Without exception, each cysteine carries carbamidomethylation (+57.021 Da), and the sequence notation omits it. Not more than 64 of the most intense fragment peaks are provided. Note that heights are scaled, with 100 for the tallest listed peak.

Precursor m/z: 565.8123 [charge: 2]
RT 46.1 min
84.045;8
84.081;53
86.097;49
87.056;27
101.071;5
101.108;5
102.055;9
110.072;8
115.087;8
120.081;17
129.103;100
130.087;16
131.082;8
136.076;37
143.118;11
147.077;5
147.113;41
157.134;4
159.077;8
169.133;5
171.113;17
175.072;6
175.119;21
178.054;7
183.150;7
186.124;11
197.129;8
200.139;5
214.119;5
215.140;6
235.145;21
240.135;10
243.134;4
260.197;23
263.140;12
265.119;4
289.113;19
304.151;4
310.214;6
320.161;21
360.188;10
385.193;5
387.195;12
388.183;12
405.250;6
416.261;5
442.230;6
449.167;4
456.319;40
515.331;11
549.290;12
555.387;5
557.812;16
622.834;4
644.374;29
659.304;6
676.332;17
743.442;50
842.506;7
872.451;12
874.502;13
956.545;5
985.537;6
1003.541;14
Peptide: SSNVVEVLQR
Match confidence: high, 99%
Mods: none
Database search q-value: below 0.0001
Source protein: DUF3172 domain-containing protein (Esi_0003_0312, D7FW84)
Measured neutral mass: 1129.610 Da
Order taken from the database: L8-Q9
Matched peaks:
84.045;8 "immonium E-H2O"
84.081;53 "unassigned"
86.097;49 "immonium L/I"
87.056;27 "immonium N"
101.071;5 "immonium Q"
101.108;5 "unassigned"
102.055;9 "immonium E"
110.072;8 "unassigned"
115.087;8 "unassigned"
120.081;17 "unassigned"
129.103;100 "unassigned"
130.087;16 "unassigned"
131.082;8 "unassigned"
136.076;37 "unassigned"
143.118;11 "unassigned"
147.077;5 "a2"
147.113;41 "unassigned"
157.134;4 "unassigned"
159.077;8 "unassigned"
169.133;5 "unassigned"
171.113;17 "unassigned"
175.072;6 "b2"
175.119;21 "y1"
178.054;7 "unassigned"
183.150;7 "unassigned"
186.124;11 "unassigned"
197.129;8 "unassigned"
200.139;5 "unassigned"
214.119;5 "unassigned"
215.140;6 "unassigned"
235.145;21 "unassigned"
240.135;10 "unassigned"
243.134;4 "unassigned"
260.197;23 "unassigned"
263.140;12 "unassigned"
265.119;4 "unassigned"
289.113;19 "b3"
304.151;4 "unassigned"
310.214;6 "unassigned"
320.161;21 "unassigned"
360.188;10 "a4"
385.193;5 "unassigned"
387.195;12 "unassigned"
388.183;12 "b4"
405.250;6 "unassigned"
416.261;5 "y3"
442.230;6 "internal NVVE"
449.167;4 "unassigned"
456.319;40 "unassigned"
515.331;11 "y4"
549.290;12 "unassigned"
555.387;5 "unassigned"
557.812;16 "unassigned"
622.834;4 "unassigned"
644.374;29 "y5"
659.304;6 "unassigned"
676.332;17 "unassigned"
743.442;50 "y6"
842.506;7 "y7"
872.451;12 "unassigned"
874.502;13 "unassigned"
956.545;5 "y8"
985.537;6 "unassigned"
1003.541;14 "unassigned"

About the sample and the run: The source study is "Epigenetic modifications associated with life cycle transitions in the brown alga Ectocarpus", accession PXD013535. Material from Ectocarpus siliculosus was analysed. Experimental condition: strain: Ec32; material: histones from isolated nuclei; extract: acid-extracted histones, SDS-PAGE gel band, protease digest. Enzymatic digestion was performed using trypsin. Spectra were recorded on Q Exactive HF-X using HCD fragmentation.